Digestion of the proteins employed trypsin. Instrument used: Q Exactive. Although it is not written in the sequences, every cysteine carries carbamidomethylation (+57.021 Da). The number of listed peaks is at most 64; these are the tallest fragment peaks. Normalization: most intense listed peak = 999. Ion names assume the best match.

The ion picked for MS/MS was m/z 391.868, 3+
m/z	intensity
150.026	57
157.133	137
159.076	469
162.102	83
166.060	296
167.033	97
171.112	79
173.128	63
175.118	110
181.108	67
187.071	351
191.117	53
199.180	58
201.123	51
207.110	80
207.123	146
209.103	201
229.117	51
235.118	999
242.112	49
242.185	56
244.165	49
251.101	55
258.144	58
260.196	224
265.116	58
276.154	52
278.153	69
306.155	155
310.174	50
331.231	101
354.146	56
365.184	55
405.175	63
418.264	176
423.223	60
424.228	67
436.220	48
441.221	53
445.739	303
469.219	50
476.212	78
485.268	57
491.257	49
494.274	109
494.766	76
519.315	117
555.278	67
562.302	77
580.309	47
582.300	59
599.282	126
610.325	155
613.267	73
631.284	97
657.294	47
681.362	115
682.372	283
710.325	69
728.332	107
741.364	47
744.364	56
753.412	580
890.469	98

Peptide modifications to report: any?
No modification to report.

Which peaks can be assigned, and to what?
159.076 a2; 187.071 b2; 201.123 y4-NH3^2; 242.185 y2-H2O; 260.196 y2; 306.155 internal-PHA; 331.231 y3; 418.264 y4; 445.739 y8^2; 469.219 internal-PHAY; 519.315 y5; 657.294 internal-PHAYTS; 682.372 y6; 753.412 y7; 890.469 y8

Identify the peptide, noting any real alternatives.
ADPHAYTSALK (firm)